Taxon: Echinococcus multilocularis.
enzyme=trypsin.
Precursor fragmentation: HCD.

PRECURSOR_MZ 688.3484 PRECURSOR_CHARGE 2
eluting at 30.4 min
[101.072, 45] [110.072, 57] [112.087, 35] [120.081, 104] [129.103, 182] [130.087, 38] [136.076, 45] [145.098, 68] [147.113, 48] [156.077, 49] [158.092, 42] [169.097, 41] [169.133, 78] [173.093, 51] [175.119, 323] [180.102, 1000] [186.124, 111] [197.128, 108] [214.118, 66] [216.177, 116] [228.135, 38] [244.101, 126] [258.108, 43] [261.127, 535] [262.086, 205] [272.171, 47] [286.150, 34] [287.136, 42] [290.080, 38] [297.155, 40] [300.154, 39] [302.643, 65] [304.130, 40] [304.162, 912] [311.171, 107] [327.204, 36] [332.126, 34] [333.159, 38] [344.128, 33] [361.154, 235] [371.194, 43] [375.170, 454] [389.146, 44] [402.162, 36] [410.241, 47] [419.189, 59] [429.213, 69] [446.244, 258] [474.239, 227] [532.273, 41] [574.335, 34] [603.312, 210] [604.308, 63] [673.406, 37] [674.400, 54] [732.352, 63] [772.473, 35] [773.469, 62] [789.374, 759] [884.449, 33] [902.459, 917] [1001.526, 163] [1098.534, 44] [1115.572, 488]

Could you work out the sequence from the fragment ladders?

For the precursor at m/z 688.3484 in charge state 2+, the neutral mass is 1374.682 Da.

y-ion ladder, read starting at the C-terminus, from H2O plus a proton (19.018):
y1 175.119: +156.101 = R
y2 304.162: +129.043 = E
y3 419.189: +115.027 = D
y4 532.273: +113.084 = L/I
y5 603.312: +71.039 = A
y6 732.352: +129.040 = E
y7 789.374: +57.022 = G
y8 902.459: +113.085 = L/I
y9 1001.526: +99.067 = V
y10 1115.572: +114.046 = N
Going from the last y ion to the whole peptide (MH+): 260.12 = perhaps L/I + M(+15.99), or P + Y (order unknown)

b ions in order from the N-terminus, measured from a proton (1.007):
b2 261.127: +260.120 = perhaps L/I + M(+15.99), or P + Y (order unknown)
b3 375.170: +114.043 = N
b4 474.239: +99.069 = V

Together the steps give [260.120]NVLGEALDER, with each open stretch written as its mass. I and L are not distinguished.

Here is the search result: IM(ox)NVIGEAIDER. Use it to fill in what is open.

IM(ox) accounts for the 260.120 gap (calc. 260.119).
Whole peptide: calculated 1374.681 Da, measured 1374.682.

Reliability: firm, 99%
Peak labels: y1 (175.119) | y2 (304.162) | y3 (419.189) | y4 (532.273) | y5 (603.312) | y6 (732.352) | y7 (789.374) | y8 (902.459) | y9 (1001.526) | y10 (1115.572) | b2 (261.127) | b3 (375.170) | b4 (474.239) | y1-17 (158.092) | y2-18 (286.150) | y2-17 (287.136) | y3-17 (402.162) | y8-18 (884.449) | y10-17 (1098.534) | b2-64 (197.128) | b3-64 (311.171) | b4-64 (410.241) | a4 (446.244) | internal NV-28 (186.124) | internal NV (214.118) | internal GEA (258.108) | internal M(ox)N (262.086) | internal IGE (300.154) | internal NVI (327.204) | internal M(ox)NV (361.154) | internal IGEA (371.194) | imm(R-17) (112.087)